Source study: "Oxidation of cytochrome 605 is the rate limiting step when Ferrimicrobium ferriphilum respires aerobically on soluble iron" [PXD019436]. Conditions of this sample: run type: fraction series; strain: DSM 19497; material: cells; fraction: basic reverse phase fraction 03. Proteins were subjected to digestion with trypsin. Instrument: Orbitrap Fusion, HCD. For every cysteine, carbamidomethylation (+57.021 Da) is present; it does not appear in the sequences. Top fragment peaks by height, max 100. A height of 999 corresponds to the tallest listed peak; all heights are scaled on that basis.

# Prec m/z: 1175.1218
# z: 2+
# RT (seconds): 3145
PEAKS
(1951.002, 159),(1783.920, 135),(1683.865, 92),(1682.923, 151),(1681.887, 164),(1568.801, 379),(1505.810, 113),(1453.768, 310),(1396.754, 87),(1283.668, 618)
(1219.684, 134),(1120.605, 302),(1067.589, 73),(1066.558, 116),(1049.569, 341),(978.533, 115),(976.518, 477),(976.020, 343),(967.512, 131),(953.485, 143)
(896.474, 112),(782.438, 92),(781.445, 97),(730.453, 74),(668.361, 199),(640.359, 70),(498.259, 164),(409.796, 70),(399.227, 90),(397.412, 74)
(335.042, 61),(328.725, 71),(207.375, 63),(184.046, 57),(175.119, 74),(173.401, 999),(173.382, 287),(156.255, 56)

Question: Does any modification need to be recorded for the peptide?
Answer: Yes, this peptide carries oxidation on M16.

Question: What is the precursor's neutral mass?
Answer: 2348.229 Da, from (m/z − 1.00728) × 2.

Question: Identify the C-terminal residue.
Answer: Arginine, written R.

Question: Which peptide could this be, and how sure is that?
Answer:
1. VALDPATLDGIYAATM[+15.9949]SIELLR [99%]

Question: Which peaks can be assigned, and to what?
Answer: y1 175.119; y6 730.453; y8 978.533; y9 1049.569; y10 1120.605; y11 1283.668; y12 1396.754; y13 1453.768; y14 1568.801; y15 1681.887; y18 1951.002; y18(2+) 976.020; b4 399.227; b7 668.361; b8 781.445; b9 896.474; b10 953.485; y18-NH3(2+) 967.512; internal PATLD 498.259; y18(2+) 13C 976.518

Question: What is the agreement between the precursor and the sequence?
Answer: Calculated m/z 1175.1222 implies an error of -0.3 ppm.

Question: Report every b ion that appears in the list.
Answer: b4, b7, b8, b9 and b10.